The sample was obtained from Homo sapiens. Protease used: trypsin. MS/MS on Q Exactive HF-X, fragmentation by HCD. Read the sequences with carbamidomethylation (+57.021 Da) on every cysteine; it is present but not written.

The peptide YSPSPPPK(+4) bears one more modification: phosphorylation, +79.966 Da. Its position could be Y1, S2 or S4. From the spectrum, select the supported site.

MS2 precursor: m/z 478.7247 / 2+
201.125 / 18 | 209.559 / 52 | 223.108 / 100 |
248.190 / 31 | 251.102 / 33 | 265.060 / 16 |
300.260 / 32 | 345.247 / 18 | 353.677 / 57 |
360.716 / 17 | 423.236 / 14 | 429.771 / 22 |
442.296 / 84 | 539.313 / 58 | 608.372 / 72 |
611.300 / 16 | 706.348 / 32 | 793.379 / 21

ion(s): b2 at 251.102, y6^2 at 353.677 and y6 at 706.348 | fits: S4 | does not fit: S2. What is seen for b2 at 251.102, y6^2 at 353.677 and y6 at 706.348 fits S4 and does not fit Y1. Site assignment: S4 (YSPS(ph)PPPK(+4)).

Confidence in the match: very strong
Labelled peaks: 223.108 -> a2, 248.190 -> y2, 251.102 -> b2, 265.060 -> internal-PS(ph), 345.247 -> y3, 353.677 -> y6^2, 442.296 -> y4, 608.372 -> y6-H3PO4, 706.348 -> y6, 793.379 -> y7